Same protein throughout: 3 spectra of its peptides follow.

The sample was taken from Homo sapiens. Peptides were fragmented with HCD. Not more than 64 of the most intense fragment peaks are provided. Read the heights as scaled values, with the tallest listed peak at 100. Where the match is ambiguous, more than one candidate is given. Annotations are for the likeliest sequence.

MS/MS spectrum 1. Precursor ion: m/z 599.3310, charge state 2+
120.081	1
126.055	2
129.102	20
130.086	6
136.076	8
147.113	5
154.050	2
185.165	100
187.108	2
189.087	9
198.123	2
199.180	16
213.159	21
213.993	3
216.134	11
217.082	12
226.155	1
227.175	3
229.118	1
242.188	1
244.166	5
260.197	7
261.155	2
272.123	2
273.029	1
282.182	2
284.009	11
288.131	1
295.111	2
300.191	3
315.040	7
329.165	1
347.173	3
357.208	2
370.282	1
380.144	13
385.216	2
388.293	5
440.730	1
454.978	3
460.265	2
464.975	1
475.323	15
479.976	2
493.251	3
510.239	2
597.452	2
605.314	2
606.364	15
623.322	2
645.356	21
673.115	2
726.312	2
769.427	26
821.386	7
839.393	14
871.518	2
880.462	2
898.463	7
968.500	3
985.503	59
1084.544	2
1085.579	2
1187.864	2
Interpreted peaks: 185.165 a2+, 985.503 y8+, 769.427 y6+, 213.159 b2+, 475.323 y4+, 606.364 y5+, 380.144 internal SEY, 217.082 internal SE, 216.134 internal SK, 189.087 internal SE-CO, 136.076 immonium Y, 260.197 y2+, 898.463 y7+, 388.293 y3+, 493.251 y8++, 347.173 internal MSK, 300.191 b3+, 282.182 b3-H2O+, 510.239 internal YMSK, 880.462 y7-H2O+, 198.123 internal SK-H2O, 385.216 y6++, 295.111 internal YM, 187.108 internal VS, 329.165 internal MSK-H2O, 440.730 y7-H2O++, 370.282 y3-H2O+, 242.188 y2-H2O+
Sequences that fit:
1. LVSEYMSKKI (prob. 99%)

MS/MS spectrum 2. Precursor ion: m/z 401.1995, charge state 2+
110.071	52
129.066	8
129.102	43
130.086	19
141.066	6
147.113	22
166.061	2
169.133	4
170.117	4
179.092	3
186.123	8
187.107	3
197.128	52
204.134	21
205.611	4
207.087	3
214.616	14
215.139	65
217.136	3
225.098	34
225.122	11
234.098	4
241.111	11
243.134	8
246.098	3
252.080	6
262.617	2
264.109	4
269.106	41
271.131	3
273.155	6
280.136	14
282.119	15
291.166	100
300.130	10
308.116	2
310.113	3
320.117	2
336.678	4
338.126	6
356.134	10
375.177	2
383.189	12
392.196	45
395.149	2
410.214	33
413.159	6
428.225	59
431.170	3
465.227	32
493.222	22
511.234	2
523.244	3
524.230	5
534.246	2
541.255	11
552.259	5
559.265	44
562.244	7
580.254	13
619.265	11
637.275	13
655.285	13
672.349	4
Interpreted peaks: 291.166 y3+, 215.139 a2+, 428.225 y4+, 110.071 immonium H, 392.196 precursor-H2O++, 559.265 y5+, 129.102 y1-H2O+, 269.106 internal MH, 225.098 internal HS, 410.214 y4-H2O+, 493.222 b4-H2O+, 147.113 y1+, 204.134 y2+, 130.086 y1-NH3+, 282.119 internal HSG, 214.616 y4++, 280.136 y5++, 637.275 b6-H2O+, 655.285 b6+, 580.254 b5-H2O+, 225.122 b2-H2O+, 541.255 y5-H2O+, 241.111 internal MH-CO, 243.134 b2+, 186.123 y2-H2O+, 273.155 y3-H2O+, 413.159 internal MHSG, 672.349 y6+, 336.678 y6++, 264.109 internal HSG-H2O, 205.611 y4-H2O++, 207.087 internal HS-H2O, 187.107 y2-NH3+, 271.131 y5-H2O++, 511.234 b4+
Sequences that fit:
1. ELMHSGK (prob. 99%)

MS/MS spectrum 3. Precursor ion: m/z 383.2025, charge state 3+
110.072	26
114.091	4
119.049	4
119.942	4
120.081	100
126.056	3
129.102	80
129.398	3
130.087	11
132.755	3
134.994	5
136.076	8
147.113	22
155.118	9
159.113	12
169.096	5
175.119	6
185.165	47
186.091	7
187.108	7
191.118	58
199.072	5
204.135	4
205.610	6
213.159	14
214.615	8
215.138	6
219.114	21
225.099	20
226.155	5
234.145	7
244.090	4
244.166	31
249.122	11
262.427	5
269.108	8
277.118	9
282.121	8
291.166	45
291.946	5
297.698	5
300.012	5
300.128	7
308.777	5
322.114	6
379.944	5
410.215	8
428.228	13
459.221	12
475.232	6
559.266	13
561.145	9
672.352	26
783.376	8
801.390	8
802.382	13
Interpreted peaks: 120.081 immonium F, 129.102 y1-H2O+, 291.166 y3+, 672.352 y6+, 110.072 immonium H, 147.113 y1+, 428.228 y4+, 559.266 y5+, 459.221 b4-NH3+, 130.087 y1-NH3+, 783.376 y7-H2O+, 801.390 y7+, 282.121 internal HSG, 410.215 y4-H2O+, 214.615 y4++, 187.108 y2-NH3+, 205.610 y4-H2O++, 204.135 y2+
Sequences that fit:
1. KAFELMHSGK (prob. 99%)

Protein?
Alcohol dehydrogenase class-3 (ADH5, P11766).

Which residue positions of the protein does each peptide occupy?
LVSEYMSKKI (331-340), KAFELMHSGK (357-366), ELMHSGK (360-366).

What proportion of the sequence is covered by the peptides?
Coverage: 20 of 374 residues, 5%.